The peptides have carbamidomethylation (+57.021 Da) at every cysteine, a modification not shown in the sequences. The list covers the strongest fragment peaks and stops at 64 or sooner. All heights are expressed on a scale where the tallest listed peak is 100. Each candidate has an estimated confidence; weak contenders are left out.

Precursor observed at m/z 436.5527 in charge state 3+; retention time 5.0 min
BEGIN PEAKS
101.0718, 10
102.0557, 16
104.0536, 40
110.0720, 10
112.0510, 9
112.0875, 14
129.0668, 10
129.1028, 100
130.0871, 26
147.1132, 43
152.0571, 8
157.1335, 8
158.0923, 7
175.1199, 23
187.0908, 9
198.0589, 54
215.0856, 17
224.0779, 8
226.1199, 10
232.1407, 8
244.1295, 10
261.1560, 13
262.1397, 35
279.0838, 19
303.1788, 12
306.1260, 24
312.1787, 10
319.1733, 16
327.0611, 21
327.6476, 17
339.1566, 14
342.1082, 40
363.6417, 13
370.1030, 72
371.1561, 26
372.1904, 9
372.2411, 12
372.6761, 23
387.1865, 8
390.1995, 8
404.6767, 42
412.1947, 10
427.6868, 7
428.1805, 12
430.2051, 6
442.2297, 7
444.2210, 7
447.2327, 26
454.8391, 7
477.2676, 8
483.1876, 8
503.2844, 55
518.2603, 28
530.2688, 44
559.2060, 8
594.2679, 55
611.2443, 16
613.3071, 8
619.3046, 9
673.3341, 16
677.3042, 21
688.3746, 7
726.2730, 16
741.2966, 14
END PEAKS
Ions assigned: 101.0718 (imm(Q)), 102.0557 (imm(E)), 129.1028 (y1-H2O), 130.0871 (y1-NH3), 147.1132 (y1), 187.0908 (y3-NH3++), 244.1295 (y2-NH3), 261.1560 (y2), 372.1904 (y3-H2O), 387.1865 (b7-NH3++), 390.1995 (y3), 442.2297 (b4-H2O), 518.2603 (y5), 619.3046 (y6)
Best match: KTETQTTGAENK
Estimated confidence: 0.90
Mods: none; Theoretical neutral mass: 1306.6365 Da; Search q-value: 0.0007; Taxon: Homo sapiens; Neutral mass: 1306.636 Da; Order not fixed by the main ion series: K1-T6, G8-A9

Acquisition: The sample comes from Homo sapiens. Conditions of this sample: treatment: vehicle (DMSO); time: 7 h; method: label-free. Proteins were cut into peptides with trypsin. Fragmentation type: HCD.